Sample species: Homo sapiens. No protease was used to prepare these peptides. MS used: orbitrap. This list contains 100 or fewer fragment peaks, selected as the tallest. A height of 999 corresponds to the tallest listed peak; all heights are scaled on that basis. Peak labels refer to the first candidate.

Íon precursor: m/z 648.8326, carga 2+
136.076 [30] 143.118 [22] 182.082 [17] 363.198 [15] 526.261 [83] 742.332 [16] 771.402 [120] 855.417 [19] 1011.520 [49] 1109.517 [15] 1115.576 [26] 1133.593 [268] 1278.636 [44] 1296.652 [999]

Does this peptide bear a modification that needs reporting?
No.

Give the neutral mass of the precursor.
From (m/z − 1.00728) × 2 we get 1295.651 Da.

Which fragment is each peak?
182.082,y1 +Y
526.261,y4 +TSR
742.332,y6 +TD
855.417,y7 +L
1011.520,y8 +R
771.402,b7
1115.576,b10 +TSR
1109.517,y9-NH3
143.118,a2
1296.652,precursor
136.076,immonium Y

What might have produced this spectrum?
AVDRLTDTSRY
Match probability: 0.99
Competing matches: -

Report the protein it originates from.
Tubulin polymerization-promoting protein family member 3 (TPPP3, Q9BW30), residues 121 to 131.

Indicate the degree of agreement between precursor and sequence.
That is an error of +2.8 ppm, since the calculated m/z is 648.8308.

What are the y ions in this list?
y1, y4, y6, y7 and y8.